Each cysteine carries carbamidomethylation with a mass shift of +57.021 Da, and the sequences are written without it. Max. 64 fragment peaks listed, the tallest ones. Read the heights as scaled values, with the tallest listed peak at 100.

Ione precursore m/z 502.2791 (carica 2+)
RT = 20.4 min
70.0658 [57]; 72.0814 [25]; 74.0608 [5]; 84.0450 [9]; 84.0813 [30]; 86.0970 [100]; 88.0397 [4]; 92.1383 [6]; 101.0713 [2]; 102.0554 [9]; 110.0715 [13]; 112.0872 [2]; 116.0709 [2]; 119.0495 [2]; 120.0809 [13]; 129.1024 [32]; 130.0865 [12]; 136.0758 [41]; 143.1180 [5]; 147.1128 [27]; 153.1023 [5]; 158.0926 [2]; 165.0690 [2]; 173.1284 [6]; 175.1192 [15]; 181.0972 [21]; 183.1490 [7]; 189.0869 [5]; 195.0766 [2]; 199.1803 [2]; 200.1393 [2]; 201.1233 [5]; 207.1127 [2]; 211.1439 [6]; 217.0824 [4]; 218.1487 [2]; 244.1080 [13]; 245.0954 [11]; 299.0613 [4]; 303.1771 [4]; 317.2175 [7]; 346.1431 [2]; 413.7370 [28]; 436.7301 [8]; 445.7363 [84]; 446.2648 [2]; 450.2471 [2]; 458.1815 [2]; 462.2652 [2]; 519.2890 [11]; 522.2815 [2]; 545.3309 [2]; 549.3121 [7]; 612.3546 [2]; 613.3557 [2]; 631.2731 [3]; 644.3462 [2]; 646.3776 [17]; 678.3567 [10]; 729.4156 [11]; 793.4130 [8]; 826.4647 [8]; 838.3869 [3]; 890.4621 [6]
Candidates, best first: {"IPM[+15.9949]TVEGLK": "confident"}
Elemental formula: C44H78N10O14S | Calculated mass: 1002.5420 Da | Share of listed intensity explained: 71% | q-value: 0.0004 | Protein match: Probable transaldolase (fsa, C7GDM0) | Protein's organism: Roseburia intestinalis | Precursor neutral mass: 1002.544 Da | Order not shown by the fragments: G7-L8
Fragment matches: 70.07 is immonium P, 72.08 is immonium V, 74.06 is immonium T, 84.05 is immonium E-H2O, 84.08 is immonium K-NH3, 86.10 is immonium L/I, 102.06 is immonium E, 129.10 is y1-H2O, 130.09 is y1-NH3, 147.11 is y1, 173.13 is internal TV-CO, 183.15 is a2, 201.12 is internal TV, 211.14 is b2, 245.10 is internal PM[+15.9949], 317.22 is y3, 346.14 is internal PM[+15.9949]T, 413.74 is y8-CH4SO++, 436.73 is y8-H2O++, 445.74 is y8++, 446.26 is y4, 545.33 is y5, 631.27 is internal PM[+15.9949]TVEG, 646.38 is y6, 729.42 is y7-CH4SO, 793.41 is y7, 826.46 is y8-CH4SO, 890.46 is y8

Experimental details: The origin of the sample is Roseburia intestinalis L1-82. Sample conditions: strain: L1-82; genome: PRJNA30005; medium: YCFA with 0.5% acetylated galactoglucomannan; time: mid-exponential phase. The peptides result from digestion with trypsin. The instrument was Q Exactive, and the fragmentation method was HCD.